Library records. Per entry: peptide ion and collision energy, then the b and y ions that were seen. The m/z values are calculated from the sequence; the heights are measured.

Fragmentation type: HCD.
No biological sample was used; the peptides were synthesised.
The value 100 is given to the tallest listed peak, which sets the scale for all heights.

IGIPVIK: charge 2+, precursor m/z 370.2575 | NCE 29
147.113 / 8% y1
171.113 / 12% b2
228.663 / 5% y4^2+
260.197 / 33% y2
284.197 / 2% b3
359.265 / 4% y3
456.318 / 100% y4
480.318 / 8% b5
569.402 / 11% y5
626.424 / 82% y6

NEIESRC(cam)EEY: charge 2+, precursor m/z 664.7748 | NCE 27
182.081 / 19% y1
244.093 / 82% b2
311.124 / 3% y2
357.177 / 30% b3
486.219 / 4% b4
509.717 / 4% b8^2+
543.232 / 4% y8^2+
574.238 / 5% b9^2+
600.197 / 2% y4
729.353 / 6% b6
756.298 / 7% y5
843.330 / 44% y6
889.383 / 4% b7
972.373 / 100% y7
1018.426 / 18% b8
1085.457 / 85% y8
1147.468 / 17% b9
1214.499 / 3% y9

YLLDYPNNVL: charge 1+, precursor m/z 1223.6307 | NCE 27
277.155 / 7% b2
345.213 / 2% y3
459.256 / 2% y4
505.266 / 13% b4
556.309 / 100% y5
668.329 / 9% b5
719.372 / 21% y6
765.382 / 2% b6
834.399 / 2% y7
879.425 / 2% b7
947.483 / 3% y8
993.468 / 7% b8
1092.536 / 22% b9

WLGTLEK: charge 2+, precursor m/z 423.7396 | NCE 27
147.113 / 13% y1
276.155 / 13% y2
300.171 / 10% b2
389.239 / 7% y3
490.287 / 10% y4
547.309 / 100% y5
660.393 / 72% y6

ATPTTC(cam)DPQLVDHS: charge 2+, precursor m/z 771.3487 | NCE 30
173.092 / 7% b2
243.109 / 10% y2
358.136 / 15% y3
371.193 / 1% b4
457.204 / 9% y4
535.732 / 1% y9^2+
570.288 / 6% y5
586.256 / 4% y10^2+
636.780 / 2% y11^2+
685.306 / 100% y12^2+
735.830 / 4% y13^2+
795.400 / 41% y7
910.427 / 10% y8
1070.457 / 13% y9
1171.505 / 19% y10
1272.552 / 10% y11
1369.605 / 8% y12

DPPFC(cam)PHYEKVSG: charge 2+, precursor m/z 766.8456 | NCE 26
163.071 / 2% y2
213.087 / 7% b2
310.140 / 3% b3
390.235 / 3% y4
457.208 / 2% b4
519.277 / 2% y5
617.239 / 3% b5
636.279 / 4% b10^2+
660.806 / 9% y11^2+
682.341 / 1% y6
685.814 / 8% b11^2+
709.332 / 100% y12^2+
729.330 / 4% b12^2+
819.400 / 2% y7
916.452 / 6% y8
1076.483 / 2% y9
1223.551 / 2% y10
1320.604 / 6% y11

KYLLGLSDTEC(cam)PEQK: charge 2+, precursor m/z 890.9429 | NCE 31
147.113 / 22% y1
275.171 / 22% y2
292.166 / 11% b2
405.250 / 44% b3
501.267 / 100% y4
518.334 / 44% b4
575.355 / 11% b5
661.297 / 44% y5
688.439 / 33% b6
1006.415 / 22% y8
1093.447 / 67% y9
1120.589 / 22% b10
1206.531 / 22% y10
1263.552 / 89% y11
1280.619 / 33% b11
1376.636 / 33% y12
1377.672 / 22% b12
1489.720 / 22% y13
1652.784 / 11% y14

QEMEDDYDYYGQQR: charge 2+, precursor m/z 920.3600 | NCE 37
175.119 / 35% y1
258.108 / 27% b2
303.178 / 13% y2
389.149 / 12% b3
431.236 / 5% y3
488.258 / 49% y4
651.321 / 44% y5
814.384 / 100% y6
929.411 / 41% y7
1092.474 / 52% y8
1207.501 / 30% y9
1322.528 / 30% y10
1451.571 / 13% y11
1582.611 / 16% y12

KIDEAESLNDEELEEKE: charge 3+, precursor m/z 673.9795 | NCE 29
148.060 / 41% y1
242.186 / 8% b2
276.155 / 71% y2
324.166 / 8% y5^2+
343.671 / 4% b6^2+
357.213 / 13% b3
387.187 / 42% b7^2+
405.198 / 58% y3
486.256 / 19% b4
500.751 / 2% b9^2+
510.722 / 1% y8^2+
534.241 / 61% y4
557.293 / 34% b5
558.264 / 16% b10^2+
567.743 / 2% y9^2+
622.786 / 4% b11^2+
624.286 / 2% y10^2+
647.325 / 73% y5
686.336 / 65% b6
773.368 / 100% b7
776.367 / 54% y6
886.452 / 56% b8
905.410 / 27% y7
1000.495 / 14% b9
1020.437 / 36% y8
1115.521 / 16% b10
1134.480 / 41% y9
1244.564 / 7% b11
1247.564 / 2% y10
1373.607 / 11% b12

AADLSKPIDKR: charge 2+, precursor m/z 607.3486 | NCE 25
303.214 / 100% y2
458.225 / 17% b5
478.798 / 33% y8^2+
628.378 / 50% y5
911.483 / 67% b9

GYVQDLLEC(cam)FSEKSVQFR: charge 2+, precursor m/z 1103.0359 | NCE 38
175.119 / 55% y1
221.092 / 100% b2
320.160 / 43% b3
322.187 / 19% y2
450.246 / 40% y3
549.314 / 31% y4
563.246 / 25% b5
636.346 / 71% y5
644.311 / 20% y10^2+
676.330 / 7% b6
708.832 / 7% y11^2+
764.441 / 77% y6
893.484 / 32% y7
980.516 / 74% y8
1127.584 / 58% y9
1287.615 / 90% y10
1416.658 / 85% y11
1529.742 / 52% y12

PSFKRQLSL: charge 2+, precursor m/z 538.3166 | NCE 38
132.102 / 17% y1
185.092 / 22% b2
219.134 / 19% y2
429.253 / 14% b7^2+
472.769 / 7% b8^2+
489.790 / 13% y8^2+
616.378 / 22% y5
744.473 / 29% y6
891.541 / 52% y7
944.531 / 6% b8
978.573 / 100% y8

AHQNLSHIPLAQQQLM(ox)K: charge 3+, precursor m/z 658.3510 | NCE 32
147.113 / 16% y1
209.103 / 51% b2
294.148 / 12% y2
337.162 / 10% b3
394.694 / 100% b7^2+
407.232 / 4% y3
451.236 / 22% b8^2+
499.762 / 6% b9^2+
535.291 / 6% y4
536.795 / 67% y9^2+
556.304 / 6% b10^2+
564.289 / 14% b5
651.321 / 37% b6
655.852 / 4% b12^2+
663.349 / 12% y5
783.910 / 4% b14^2+
788.380 / 51% b7
791.408 / 12% y6
862.445 / 33% y7
882.975 / 4% y15^2+
901.464 / 37% b8
975.529 / 14% y8
1072.582 / 88% y9